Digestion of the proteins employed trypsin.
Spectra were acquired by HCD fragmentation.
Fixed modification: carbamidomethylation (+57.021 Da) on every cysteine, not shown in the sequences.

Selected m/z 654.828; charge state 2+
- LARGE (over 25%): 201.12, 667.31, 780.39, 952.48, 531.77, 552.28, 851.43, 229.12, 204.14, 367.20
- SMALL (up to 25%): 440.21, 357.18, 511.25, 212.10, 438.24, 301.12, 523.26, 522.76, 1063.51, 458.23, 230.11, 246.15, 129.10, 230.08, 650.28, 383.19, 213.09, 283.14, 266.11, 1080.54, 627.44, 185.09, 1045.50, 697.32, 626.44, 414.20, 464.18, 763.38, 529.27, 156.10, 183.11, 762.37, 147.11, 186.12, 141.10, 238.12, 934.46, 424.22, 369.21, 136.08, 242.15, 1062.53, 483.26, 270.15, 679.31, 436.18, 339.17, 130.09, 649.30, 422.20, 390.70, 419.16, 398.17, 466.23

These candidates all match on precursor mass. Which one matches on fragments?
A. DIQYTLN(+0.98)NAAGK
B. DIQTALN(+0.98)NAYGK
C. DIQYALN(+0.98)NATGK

Option B. Matched fragment ions of the b and y series: 6 for A, 15 for B and 6 for C.

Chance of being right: 0.95
Annotated peaks:
mz,ion
129.10,y1-H2O
130.09,y1-NH3
136.08,imm(Y)
147.11,y1
186.12,y2-H2O
201.12,a2
204.14,y2
212.10,int. QT-H2O
229.12,b2
230.08,int. N(+0.98)N
230.11,int. QT
242.15,int. IQ
301.12,int. N(+0.98)NA
339.17,b3-H2O
357.18,b3
367.20,y3
390.70,y7²⁺
414.20,int. ALN(+0.98)N
438.24,y4
440.21,b4-H2O
458.23,b4
464.18,int. N(+0.98)NAY
511.25,b5-H2O
529.27,b5
531.77,y10-H2O²⁺
552.28,y5
650.28,y6-NH3
667.31,y6
780.39,y7
851.43,y8
934.46,y9-H2O
952.48,y9
1062.53,y10-H2O
1063.51,y10-NH3
1080.54,y10